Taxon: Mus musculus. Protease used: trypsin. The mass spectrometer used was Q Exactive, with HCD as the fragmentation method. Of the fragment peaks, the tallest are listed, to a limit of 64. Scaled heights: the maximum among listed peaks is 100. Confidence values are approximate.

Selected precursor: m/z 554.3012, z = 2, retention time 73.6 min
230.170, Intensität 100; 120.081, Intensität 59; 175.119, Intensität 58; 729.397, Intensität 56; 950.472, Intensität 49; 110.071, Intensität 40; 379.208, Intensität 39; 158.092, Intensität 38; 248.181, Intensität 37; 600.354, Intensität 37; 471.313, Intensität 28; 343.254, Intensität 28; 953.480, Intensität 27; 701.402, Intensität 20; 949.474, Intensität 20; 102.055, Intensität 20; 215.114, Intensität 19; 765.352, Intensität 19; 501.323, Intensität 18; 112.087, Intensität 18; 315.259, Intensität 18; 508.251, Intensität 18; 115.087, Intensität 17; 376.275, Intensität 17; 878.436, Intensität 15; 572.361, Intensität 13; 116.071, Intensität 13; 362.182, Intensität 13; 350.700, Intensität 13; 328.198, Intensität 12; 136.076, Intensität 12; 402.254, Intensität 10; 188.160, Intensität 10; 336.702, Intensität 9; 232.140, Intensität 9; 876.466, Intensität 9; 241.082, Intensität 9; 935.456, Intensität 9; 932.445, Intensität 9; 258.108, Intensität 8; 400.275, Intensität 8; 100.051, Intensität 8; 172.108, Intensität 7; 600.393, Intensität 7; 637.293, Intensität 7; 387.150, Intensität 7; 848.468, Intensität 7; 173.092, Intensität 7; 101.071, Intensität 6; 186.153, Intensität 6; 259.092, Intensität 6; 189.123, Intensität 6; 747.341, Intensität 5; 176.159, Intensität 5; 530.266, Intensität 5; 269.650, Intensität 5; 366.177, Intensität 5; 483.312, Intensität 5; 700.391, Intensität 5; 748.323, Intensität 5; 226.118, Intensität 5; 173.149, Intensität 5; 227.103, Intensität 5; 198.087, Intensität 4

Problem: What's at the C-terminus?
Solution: Arginine, R.

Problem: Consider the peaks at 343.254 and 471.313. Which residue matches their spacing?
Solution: The gap amounts to 128.059; the matching residue is glutamine (Q) at residue mass 128.059.

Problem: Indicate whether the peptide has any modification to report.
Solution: Yes. Modification(s): a TMT 6/10/11-plex tag on the N-terminus.

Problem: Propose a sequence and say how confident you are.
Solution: [+229.1629]-LQEEFGR (confidence 0.99)

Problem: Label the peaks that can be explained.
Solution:
175.12: y1
232.14: y2
379.21: y3
508.25: y4
637.29: y5
765.35: y6
343.25: b1
471.31: b2
600.35: b3
729.40: b4
876.47: b5
158.09: y1-NH3
215.11: y2-NH3
362.18: y3-NH3
747.34: y6-H2O
748.32: y6-NH3
315.26: a1
572.36: a3
701.40: a4
848.47: a5
241.08: int(EE-H2O)
258.11: int(QE)
259.09: int(EE)
387.15: int(QEE)
101.07: immonium Q
102.06: immonium E
112.09: immonium R-NH3
120.08: immonium F
230.17: cleaved tag

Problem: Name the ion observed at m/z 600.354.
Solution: The ion observed at m/z 600.354 is b3. It represents the first 3 residues (LQE), charge 1+.

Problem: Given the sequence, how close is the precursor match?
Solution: We calculate m/z 554.3034, so the error is -4.0 ppm.